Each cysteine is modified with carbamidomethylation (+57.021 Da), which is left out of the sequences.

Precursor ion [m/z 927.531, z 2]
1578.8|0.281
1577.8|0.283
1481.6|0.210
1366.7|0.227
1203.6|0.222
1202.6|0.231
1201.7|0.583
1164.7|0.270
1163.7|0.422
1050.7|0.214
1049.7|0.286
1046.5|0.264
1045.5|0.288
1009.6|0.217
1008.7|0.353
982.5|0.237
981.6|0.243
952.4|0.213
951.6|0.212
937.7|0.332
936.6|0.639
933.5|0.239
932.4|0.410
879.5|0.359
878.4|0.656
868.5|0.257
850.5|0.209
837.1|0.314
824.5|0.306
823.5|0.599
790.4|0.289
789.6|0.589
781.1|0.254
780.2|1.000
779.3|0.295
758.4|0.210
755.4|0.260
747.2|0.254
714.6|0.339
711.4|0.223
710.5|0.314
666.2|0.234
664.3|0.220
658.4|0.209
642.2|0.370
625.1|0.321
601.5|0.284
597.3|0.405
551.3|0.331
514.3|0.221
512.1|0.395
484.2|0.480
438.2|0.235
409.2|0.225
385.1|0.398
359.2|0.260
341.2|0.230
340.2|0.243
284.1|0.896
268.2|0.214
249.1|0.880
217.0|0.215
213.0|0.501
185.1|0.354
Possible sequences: {"YIPDAMNLILLLVTEK[+8.0142]": "confident, 99%"}
Elemental formula: C80[13C]6H144N16[15N]2O24S | Monoisotopic mass: 1853.0464 Da | Intensity explained: 35% | Protein match: Leucine-rich PPR motif-containing protein, mitochondrial (LRPPRC, P42704) | Protein positions: 334-349 | Protein's organism: Homo sapiens | Measured neutral mass: 1853.047 Da
Peak labels:
- y2, 284.1
- y3, 385.1
- y4, 484.2
- y5, 597.3
- y6, 710.5
- y7, 823.5
- y8, 936.6
- y9, 1049.7
- y10, 1163.7
- y14, 1577.8
- y14^2, 789.6
- a2, 249.1
- y7+i, 824.5
- y8+i, 937.7
- y9+i, 1050.7
- y10+i, 1164.7
- y14+i, 1578.8

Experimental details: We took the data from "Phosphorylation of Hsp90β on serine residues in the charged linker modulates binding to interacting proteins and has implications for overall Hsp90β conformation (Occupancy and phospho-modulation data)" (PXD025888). Source species: Homo sapiens. The mass spectrometer was Orbitrap Fusion. Fragment masses are of low resolution, good to about 0.5 m/z.